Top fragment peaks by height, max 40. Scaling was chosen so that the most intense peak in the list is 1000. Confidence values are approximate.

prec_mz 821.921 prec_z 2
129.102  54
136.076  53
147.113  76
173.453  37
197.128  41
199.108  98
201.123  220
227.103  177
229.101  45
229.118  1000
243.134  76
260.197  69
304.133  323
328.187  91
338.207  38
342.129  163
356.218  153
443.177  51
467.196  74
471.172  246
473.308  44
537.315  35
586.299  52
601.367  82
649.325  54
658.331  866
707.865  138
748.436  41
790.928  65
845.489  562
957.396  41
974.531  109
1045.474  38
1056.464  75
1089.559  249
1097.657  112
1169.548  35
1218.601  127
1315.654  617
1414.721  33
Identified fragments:
147.11 y1
260.20 y2
473.31 y4
601.37 y6
748.44 y7
845.49 y8
974.53 y9
1089.56 y10
1218.60 y11
1315.65 y12
658.33 y12^2
1414.72 y13
707.87 y13^2
229.12 b2
328.19 b3
129.10 y1-18
649.33 y12-18^2
201.12 a2
197.13 int. VP
199.11 int. PE-28
227.10 int. PE
342.13 int. PED
471.17 int. PEDE
586.30 int. PFGANV
Candidates, best first:
1) VEVPEDEPFGANVLK (very strong)
PTMs: none | Chemical formula: C74H115N17O25 | Calculated mass: 1641.8250 Da | Intensity explained: 81% | Cleavages seen: 11 of 14 | Organism: Sulfurospirillum multivorans | Precursor neutral mass: 1641.827 Da | Residues the ladder does not order: V1-E2, G10-A11, N12-V13

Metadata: Organisms in this study: Sulfurospirillum multivorans and Sulfurospirillum cavolei NBRC 109482. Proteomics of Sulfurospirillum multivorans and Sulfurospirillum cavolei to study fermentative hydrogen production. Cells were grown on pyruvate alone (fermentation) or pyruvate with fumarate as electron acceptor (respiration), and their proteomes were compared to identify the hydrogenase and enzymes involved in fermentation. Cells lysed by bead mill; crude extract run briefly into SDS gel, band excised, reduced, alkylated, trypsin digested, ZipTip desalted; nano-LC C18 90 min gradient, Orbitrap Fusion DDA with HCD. The sample: material: cells; extract: crude extract, short SDS gel cleanup. enzyme=trypsin. Acquisition: HCD on Orbitrap Fusion.